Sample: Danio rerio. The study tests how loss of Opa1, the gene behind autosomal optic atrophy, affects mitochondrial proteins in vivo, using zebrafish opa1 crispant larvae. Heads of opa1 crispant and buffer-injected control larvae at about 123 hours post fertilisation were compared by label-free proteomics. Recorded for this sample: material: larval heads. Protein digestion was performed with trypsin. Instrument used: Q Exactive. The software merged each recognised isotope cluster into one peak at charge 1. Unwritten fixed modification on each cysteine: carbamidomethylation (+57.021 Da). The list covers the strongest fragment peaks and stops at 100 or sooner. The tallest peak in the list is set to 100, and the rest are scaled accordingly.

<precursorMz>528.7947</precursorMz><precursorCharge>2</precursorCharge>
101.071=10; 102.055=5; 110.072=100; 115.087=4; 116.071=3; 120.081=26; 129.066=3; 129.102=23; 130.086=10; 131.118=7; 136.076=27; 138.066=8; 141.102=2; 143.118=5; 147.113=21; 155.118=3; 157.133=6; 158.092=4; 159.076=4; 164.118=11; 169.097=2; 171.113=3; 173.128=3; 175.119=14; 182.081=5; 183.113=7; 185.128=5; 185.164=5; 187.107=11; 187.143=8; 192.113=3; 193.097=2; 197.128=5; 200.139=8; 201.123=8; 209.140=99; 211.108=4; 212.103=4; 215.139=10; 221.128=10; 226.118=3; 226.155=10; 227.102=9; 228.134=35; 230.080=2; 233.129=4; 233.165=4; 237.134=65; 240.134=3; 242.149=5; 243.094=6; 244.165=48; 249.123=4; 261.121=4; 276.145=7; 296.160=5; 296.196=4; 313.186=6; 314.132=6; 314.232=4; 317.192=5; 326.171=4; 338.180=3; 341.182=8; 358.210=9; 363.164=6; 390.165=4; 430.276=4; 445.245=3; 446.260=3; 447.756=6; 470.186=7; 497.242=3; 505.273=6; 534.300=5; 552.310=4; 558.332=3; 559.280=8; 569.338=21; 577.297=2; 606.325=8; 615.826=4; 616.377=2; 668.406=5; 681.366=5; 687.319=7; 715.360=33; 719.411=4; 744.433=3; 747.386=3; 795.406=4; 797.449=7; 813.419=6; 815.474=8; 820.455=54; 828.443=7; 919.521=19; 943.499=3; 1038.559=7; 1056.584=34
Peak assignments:
- y1 +K, 147.11
- y2 +P, 244.17
- y3 +N, 358.21
- y4 +F, 505.27
- y5 +T, 606.33
- y6 +L, 719.41
- y7 +T, 820.46
- y8 +V, 919.52
- b2 +HV, 237.13
- b3 +T, 338.18
- b5 +LT, 552.31
- b7 +FN, 813.42
- y1-H2O, 129.10
- y1-NH3, 130.09
- y2-H2O, 226.16
- y3-NH3, 341.18
- b5-H2O, 534.30
- b6-H2O, 681.37
- b7-H2O, 795.41
- a2, 209.14
- prec, 1056.58
- int(VT-CO), 173.13
- int(VT-H2O), 183.11
- int(TL-CO), 187.14
- int(TL-H2O), 197.13
- int(VT), 201.12
- int(NP), 212.10
- int(TL), 215.14
- int(TF-CO), 221.13
- int(TF), 249.12
- int(TFN), 363.16
- imm. H, 110.07
- imm. F, 120.08
Top hit: HVTLTFNPK, 99%
Mods: none | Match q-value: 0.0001 | Protein match: BOS complex subunit NOMO1 (nomo, X1WEJ6) | Location: 1126-1134 | Species: Danio rerio | Neutral mass: 1055.575 Da